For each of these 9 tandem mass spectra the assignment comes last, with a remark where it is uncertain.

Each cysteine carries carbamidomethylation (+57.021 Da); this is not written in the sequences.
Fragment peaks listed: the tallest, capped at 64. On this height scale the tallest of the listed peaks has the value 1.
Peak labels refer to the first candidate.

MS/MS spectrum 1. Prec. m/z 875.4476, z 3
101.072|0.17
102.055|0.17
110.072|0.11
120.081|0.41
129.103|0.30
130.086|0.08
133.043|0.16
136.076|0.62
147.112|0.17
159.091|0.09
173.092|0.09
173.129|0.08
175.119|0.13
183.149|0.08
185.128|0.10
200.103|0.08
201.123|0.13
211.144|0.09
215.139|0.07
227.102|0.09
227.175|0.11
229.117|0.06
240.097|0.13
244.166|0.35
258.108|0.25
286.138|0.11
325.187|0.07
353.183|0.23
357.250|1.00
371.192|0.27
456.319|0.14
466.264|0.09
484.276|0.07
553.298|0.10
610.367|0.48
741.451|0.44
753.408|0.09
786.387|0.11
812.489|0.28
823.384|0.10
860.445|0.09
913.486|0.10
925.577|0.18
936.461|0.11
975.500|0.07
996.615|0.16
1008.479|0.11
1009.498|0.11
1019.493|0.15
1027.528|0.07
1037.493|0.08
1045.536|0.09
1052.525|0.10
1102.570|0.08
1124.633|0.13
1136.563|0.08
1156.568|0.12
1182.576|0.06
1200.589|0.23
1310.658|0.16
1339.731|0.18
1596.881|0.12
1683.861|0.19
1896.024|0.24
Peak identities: 147.112: y1 +K, 244.166: y2 +P, 357.250: y3 +I, 975.500: y8, 1310.658: y11 +STF, 823.384: b7, 936.461: b8 +I, 1200.589: b10 +TY, 129.103: y1-H2O, 130.086: y1-NH3, 1019.493: b9-H2O, 1182.576: b10-H2O, 101.072: immonium Q, 102.055: immonium E, 120.081: immonium F, 136.076: immonium Y
Interpretation: SSEKLDYITYLSTFDQLFDIPK selected as M+1
Assignment confidence: fairly high, 90%

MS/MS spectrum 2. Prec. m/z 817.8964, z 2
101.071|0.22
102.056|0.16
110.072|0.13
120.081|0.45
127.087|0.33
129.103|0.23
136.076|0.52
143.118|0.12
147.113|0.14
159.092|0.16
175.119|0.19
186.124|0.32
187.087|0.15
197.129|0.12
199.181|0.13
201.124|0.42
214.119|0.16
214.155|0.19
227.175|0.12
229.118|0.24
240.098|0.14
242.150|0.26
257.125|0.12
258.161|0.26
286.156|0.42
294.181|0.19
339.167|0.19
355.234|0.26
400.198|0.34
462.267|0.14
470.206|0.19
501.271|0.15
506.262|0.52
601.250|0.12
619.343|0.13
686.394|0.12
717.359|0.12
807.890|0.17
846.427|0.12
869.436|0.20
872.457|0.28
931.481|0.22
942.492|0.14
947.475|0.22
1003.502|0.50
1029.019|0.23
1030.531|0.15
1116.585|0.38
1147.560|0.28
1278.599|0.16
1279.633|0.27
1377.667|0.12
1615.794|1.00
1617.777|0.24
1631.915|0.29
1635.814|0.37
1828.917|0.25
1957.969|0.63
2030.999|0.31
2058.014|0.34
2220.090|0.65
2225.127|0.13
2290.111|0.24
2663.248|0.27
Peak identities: 147.113: y1 +K, 294.181: y2 +F, 506.262: y4 +PD, 619.343: y5 +I, 869.436: y7 +YS, 1147.560: y9 +MF, 1278.599: y10 +M, 1377.667: y11 +V, 257.125: b2 +QQ, 129.103: y1-H2O, 240.098: b2-NH3, 339.167: b3-NH3, 470.206: b4-NH3, 601.250: b5-NH3, 101.071: a1, 120.081: immonium F, 136.076: immonium Y
Interpretation: QQVMMFYSIPDFK selected as M+1
Assignment confidence: high, 99%

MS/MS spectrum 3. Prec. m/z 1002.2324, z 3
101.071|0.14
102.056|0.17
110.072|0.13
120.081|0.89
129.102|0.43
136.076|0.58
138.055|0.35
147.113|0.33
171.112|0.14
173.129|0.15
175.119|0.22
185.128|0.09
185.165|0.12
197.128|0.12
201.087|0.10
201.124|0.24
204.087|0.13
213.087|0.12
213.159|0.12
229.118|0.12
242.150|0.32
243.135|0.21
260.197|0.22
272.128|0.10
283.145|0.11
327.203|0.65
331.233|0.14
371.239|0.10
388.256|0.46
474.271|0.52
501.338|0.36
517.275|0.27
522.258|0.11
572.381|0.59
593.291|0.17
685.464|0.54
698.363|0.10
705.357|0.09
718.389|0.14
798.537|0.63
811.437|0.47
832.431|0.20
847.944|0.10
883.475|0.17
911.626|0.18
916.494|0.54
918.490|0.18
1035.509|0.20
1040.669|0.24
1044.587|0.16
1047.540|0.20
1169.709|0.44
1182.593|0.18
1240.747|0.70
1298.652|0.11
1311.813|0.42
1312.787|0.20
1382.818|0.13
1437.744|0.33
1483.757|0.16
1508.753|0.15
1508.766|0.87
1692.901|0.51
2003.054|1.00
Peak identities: 147.113: y1 +K, 260.197: y2 +L, 331.233: y3 +A, 388.256: y4 +G, 501.338: y5 +L, 572.381: y6 +A, 685.464: y7 +I, 798.537: y8 +L, 911.626: y9 +L, 1040.669: y10 +E, 1169.709: y11 +E, 1240.747: y12 +A, 1382.818: y14 +AA, 1044.587: y21^2+, 213.159: b2 +VI, 327.203: b3 +N, 474.271: b4 +F, 718.389: b6 +PF, 916.494: b8 +PT, 1437.744: b13, 1508.766: b14 +A, 1692.901: b16 +LA, 129.102: y1-H2O, 185.165: a2, 171.112: internal LG, 185.128: internal AL, 201.087: internal EA, 242.150: internal ALG, 243.135: internal EL, 522.258: internal PPPTE, 593.291: internal PPPTEA, 102.056: immonium E, 120.081: immonium F
Interpretation: VINFPFPTPPPTEALAAAEELLIALGALK selected as M+1
Assignment confidence: high, 99%

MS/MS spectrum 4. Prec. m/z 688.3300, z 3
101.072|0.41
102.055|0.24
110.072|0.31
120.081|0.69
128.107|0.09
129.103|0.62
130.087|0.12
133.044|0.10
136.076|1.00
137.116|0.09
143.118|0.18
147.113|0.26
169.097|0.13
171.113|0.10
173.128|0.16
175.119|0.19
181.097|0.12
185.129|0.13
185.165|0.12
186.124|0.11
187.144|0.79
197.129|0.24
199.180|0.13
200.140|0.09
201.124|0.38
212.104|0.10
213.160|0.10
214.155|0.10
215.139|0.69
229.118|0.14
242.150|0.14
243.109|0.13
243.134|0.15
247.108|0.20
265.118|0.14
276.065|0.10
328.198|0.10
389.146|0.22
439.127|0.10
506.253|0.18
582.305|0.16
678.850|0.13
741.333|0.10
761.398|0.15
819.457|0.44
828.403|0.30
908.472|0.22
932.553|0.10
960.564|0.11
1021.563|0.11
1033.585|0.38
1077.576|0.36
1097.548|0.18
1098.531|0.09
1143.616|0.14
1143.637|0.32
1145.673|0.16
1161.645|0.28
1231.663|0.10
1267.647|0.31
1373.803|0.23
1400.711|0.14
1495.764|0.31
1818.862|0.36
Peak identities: 147.113: y1 +K, 1097.548: y10, 1267.647: y12 +AV, 1495.764: y14 +DI, 828.403: y15^2+ +C, 1818.862: y16 +Y, 243.134: b2 +EI, 129.103: y1-H2O, 130.087: y1-NH3, 102.055: a1, 215.139: a2, 389.146: internal CDI, 439.127: internal YCD, 120.081: immonium F, 133.044: immonium C(cam), 136.076: immonium Y
Interpretation: EIYCDIAVDLKESFGSSK selected as M+2
Assignment confidence: fairly high, 85%

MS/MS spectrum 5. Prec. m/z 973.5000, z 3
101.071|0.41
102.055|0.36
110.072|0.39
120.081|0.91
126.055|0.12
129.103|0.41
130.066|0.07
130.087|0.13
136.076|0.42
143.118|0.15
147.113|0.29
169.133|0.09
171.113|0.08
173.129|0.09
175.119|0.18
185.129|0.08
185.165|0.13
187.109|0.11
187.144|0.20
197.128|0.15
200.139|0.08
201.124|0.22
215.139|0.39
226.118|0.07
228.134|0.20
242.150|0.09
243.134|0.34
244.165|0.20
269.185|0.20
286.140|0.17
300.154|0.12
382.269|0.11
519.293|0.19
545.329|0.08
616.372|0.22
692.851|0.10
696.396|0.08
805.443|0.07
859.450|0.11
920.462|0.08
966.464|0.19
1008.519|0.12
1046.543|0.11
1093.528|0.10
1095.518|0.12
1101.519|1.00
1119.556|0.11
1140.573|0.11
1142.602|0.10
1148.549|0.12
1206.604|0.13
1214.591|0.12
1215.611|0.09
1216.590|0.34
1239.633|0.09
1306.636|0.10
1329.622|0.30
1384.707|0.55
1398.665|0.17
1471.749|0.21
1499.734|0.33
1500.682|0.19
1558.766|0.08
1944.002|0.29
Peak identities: 147.113: y1 +K, 805.443: y7, 1093.528: y9 +QC, 1206.604: y10 +L, 215.139: b2 +TL, 1214.591: b12, 1329.622: b13 +D, 1499.734: b15 +IG, 129.103: y1-H2O, 130.087: y1-NH3, 200.139: y2-H2O, 201.124: y2-NH3, 1008.519: y18-H2O^2+, 197.128: b2-H2O, 187.144: a2, 286.140: internal DIG, 101.071: immonium Q, 110.072: immonium H, 120.081: immonium F
Interpretation: TLFSLHAGGTNDDIGIVLQCLDVM(+15.99)LAK selected as M+1
Assignment confidence: fairly high, 90%

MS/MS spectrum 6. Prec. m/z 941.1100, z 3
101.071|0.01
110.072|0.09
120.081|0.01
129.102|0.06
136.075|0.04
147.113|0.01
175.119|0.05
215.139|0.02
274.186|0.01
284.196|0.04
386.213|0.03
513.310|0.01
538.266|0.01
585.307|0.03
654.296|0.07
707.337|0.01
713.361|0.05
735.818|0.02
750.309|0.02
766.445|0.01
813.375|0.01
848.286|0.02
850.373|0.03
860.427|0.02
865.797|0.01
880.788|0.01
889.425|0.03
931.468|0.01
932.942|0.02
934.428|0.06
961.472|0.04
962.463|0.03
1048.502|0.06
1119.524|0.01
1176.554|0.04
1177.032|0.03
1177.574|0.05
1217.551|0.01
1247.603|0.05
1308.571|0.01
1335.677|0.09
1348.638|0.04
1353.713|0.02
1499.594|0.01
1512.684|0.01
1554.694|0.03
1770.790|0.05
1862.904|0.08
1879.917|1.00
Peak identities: 175.119: y1 +R, 386.213: y3 +PN, 585.307: y5 +AQ, 713.361: y7 +GA, 860.427: y8 +F, 961.472: y9 +T, 1048.502: y10 +S, 1119.524: y11 +A, 1176.554: y12 +G, 1247.603: y13 +A, 1348.638: y14 +T, 889.425: y17^2+ +HEY, 538.266: b5, 654.296: b12^2+, 735.818: b13^2+ +Y, 850.373: b16^2+ +TAG, 1770.790: b17 +A, 215.139: a2, 934.428: precursor-NH3^3+, 101.071: immonium Q, 110.072: immonium H, 120.081: immonium F, 136.075: immonium Y
Interpretation: LESHASSLTDHEYTAGASTFGAAQPNR selected as M+3
Assignment confidence: high, 99%

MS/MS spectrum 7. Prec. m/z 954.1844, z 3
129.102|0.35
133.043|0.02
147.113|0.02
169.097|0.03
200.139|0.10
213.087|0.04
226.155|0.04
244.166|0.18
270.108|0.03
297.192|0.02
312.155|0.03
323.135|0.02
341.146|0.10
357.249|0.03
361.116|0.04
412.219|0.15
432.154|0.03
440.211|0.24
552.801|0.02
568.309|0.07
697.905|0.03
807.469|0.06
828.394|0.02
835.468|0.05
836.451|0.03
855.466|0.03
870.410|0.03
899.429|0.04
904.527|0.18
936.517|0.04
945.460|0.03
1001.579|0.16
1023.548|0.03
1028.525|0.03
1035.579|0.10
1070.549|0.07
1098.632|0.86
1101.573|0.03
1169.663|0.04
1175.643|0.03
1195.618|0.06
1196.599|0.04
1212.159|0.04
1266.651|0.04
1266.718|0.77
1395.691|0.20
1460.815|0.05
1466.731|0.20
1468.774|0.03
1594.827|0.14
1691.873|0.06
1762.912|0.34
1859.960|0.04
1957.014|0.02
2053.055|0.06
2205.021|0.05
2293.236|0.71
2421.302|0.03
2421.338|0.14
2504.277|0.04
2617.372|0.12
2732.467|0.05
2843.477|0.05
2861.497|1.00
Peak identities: 147.113: y1 +K, 244.166: y2 +P, 357.249: y3 +L, 807.469: y7, 904.527: y8 +P, 1001.579: y9 +P, 1098.632: y10 +P, 1169.663: y11 +A, 1266.718: y12 +P, 697.905: y13^2+ +K, 2293.236: y22, 2421.338: y23 +K, 2732.467: y26 +PDV, 341.146: b4, 440.211: b5 +V, 568.309: b6 +K, 835.468: b9 +PAV, 936.517: b10 +T, 1035.579: b11 +V, 1195.618: b12 +C, 1266.651: b13 +A, 1395.691: b14 +E, 1466.731: b15 +A, 1594.827: b16 +K, 1691.873: b17 +P, 1762.912: b18 +A, 1859.960: b19 +P, 1957.014: b20 +P, 2504.277: b25, 2617.372: b26 +L, 129.102: y1-H2O, 226.155: y2-H2O, 323.135: b4-H2O, 412.219: a5, 169.097: internal PA, 200.139: internal AK, 213.087: internal PD, 270.108: internal GPD, 297.192: internal KPA, 312.155: internal PDV, 361.116: internal CAE, 432.154: internal CAEA, 133.043: immonium C(cam)
Interpretation: AGPDVKPAVTVCAEAKPAPPPPPQQLPK
Assignment confidence: medium, 75%

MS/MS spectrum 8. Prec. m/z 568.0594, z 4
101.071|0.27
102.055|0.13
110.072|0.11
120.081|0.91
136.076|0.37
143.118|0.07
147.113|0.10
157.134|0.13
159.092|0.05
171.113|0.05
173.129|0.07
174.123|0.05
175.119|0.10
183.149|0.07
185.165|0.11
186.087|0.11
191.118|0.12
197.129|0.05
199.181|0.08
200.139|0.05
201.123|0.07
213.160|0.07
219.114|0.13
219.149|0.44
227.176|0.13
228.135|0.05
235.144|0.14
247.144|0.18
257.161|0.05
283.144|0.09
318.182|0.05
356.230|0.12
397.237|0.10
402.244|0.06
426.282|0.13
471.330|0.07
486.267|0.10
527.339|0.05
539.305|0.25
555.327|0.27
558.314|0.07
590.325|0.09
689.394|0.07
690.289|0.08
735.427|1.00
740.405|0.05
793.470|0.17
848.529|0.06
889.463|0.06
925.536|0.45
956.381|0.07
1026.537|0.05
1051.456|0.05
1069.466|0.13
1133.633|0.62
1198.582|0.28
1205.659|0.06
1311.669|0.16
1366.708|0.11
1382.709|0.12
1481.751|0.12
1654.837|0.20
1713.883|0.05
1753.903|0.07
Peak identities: 147.113: y1 +K, 471.330: y4 +PVK, 925.536: y8, 1713.883: y15, 426.282: b4, 555.327: b5 +E, 318.182: b6-NH3^2+, 690.289: internal PCGFEV, 102.055: immonium E, 120.081: immonium F
Interpretation: RGLVEPCGFEVVPIEDPVKK selected as M+1
Assignment confidence: very low, 35%

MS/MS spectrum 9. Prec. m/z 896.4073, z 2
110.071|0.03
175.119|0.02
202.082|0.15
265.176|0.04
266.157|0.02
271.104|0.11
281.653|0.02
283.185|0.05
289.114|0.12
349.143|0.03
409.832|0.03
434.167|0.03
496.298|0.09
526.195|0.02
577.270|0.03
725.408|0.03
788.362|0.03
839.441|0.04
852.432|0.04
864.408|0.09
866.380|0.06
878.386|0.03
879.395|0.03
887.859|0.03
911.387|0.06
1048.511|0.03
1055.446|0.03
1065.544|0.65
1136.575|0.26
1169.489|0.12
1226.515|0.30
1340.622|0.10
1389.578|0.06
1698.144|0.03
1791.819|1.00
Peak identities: 283.185: y2 +QK(+8.01), 496.298: y4 +NV, 725.408: y6 +TQ, 839.441: y7 +N, 1065.544: y9 +PE, 1136.575: y10 +A, 1340.622: y12 +GM(+15.99), 202.082: b2 +SN, 289.114: b3 +S, 265.176: y2-H2O, 266.157: y2-NH3, 1048.511: y9-NH3, 271.104: b3-H2O, 434.167: b4-H2O, 864.408: precursor-CH4SO^2+
Interpretation: SNSYGM(+15.99)APENTQNVQK(+8.01)
Assignment confidence: high, 99%

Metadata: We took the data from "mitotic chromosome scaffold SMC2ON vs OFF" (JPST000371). Sample organism: Gallus gallus. Mitotic chromosome scaffolds isolated from SILAC-labelled cells with SMC2 on or off, mixed, digested and analysed by LC-MS/MS with HCD on an LTQ Orbitrap Velos. The protease used was trypsin. Data acquired on LTQ Orbitrap Velos.